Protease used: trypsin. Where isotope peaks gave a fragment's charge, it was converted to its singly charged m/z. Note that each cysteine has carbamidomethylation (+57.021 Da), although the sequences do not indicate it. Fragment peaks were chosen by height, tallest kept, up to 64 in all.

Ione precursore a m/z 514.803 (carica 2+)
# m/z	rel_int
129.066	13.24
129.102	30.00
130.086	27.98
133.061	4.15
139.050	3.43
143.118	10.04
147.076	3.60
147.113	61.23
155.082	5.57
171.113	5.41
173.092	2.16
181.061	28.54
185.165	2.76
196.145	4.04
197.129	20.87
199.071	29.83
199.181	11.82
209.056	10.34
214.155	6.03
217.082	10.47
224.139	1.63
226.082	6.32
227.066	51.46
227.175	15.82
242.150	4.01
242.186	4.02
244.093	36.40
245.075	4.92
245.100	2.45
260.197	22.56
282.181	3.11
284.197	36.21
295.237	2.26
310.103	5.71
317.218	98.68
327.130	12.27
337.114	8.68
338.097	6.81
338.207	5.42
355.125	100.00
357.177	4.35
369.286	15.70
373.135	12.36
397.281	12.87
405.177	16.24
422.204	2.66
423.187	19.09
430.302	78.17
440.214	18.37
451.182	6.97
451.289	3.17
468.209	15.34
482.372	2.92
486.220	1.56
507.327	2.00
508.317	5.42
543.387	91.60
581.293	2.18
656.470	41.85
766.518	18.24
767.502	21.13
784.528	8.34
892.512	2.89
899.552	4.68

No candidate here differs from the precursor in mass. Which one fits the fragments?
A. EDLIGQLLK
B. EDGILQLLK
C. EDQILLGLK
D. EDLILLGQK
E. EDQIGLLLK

The answer is C. Matches among the b and y ions: 5 for A, 5 for B, 11 for C, 4 for D and 9 for E.

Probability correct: 0.99
Marked peaks:
mz,ion
129.10,y1-H2O
130.09,y1-NH3
143.12,int. LG-CO
147.11,y1
171.11,int. LG
199.18,int. IL-CO
214.16,int. QI-CO
217.08,a2
227.07,b2-H2O
227.18,int. IL
242.15,int. QI
242.19,y2-H2O
244.09,int. DQ
245.08,b2
260.20,y2
284.20,int. LLG
317.22,y3
355.13,b3-H2O
357.18,int. DQI
373.14,b3
397.28,int. ILLG
430.30,y4
468.21,b4-H2O
486.22,b4
543.39,y5
581.29,b5-H2O
656.47,y6
767.50,y7-NH3
784.53,y7
899.55,y8